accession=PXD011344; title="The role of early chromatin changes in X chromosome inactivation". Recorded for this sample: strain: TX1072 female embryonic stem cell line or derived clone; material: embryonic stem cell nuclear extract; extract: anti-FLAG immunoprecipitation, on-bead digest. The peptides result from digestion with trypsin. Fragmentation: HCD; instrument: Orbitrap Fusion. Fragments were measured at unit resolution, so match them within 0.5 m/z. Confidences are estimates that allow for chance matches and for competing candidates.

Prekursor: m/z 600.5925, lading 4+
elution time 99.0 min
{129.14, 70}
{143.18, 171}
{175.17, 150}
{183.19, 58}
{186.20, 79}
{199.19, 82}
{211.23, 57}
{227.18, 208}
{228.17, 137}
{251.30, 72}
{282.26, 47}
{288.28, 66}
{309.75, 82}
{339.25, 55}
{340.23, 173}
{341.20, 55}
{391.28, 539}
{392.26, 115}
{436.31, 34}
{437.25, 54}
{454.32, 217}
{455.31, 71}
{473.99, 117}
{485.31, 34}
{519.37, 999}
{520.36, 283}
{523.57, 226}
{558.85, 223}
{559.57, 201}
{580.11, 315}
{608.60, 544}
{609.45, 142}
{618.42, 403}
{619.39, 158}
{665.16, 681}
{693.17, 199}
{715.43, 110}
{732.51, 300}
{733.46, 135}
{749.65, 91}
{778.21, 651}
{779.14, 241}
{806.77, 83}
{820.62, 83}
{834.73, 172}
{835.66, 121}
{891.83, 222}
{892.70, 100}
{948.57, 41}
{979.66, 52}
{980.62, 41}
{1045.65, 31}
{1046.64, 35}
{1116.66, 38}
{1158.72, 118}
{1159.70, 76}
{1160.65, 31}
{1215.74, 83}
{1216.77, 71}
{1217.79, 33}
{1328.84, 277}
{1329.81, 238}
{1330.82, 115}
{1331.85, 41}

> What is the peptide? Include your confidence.
GLPLKEVLEHVIPELNVQCLR
Assignment confidence: 0.99

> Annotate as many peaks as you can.
a2	143.18
y1	175.17
y2	288.28
y5++	309.75
y3	391.28
y3 13C	392.26
y4	519.37
y4 13C	520.36
b10++	558.85
b11++	608.60
y5	618.42
y5 13C	619.39
b12++	665.16
y6-NH3	715.43
y6	732.51
y6 13C	733.46
b14++	778.21
b15++	834.73
b16++	891.83
b9	979.66
b9 13C	980.62
b10	1116.66
b11	1215.74
b11 13C	1216.77
b12	1328.84
b12 13C	1329.81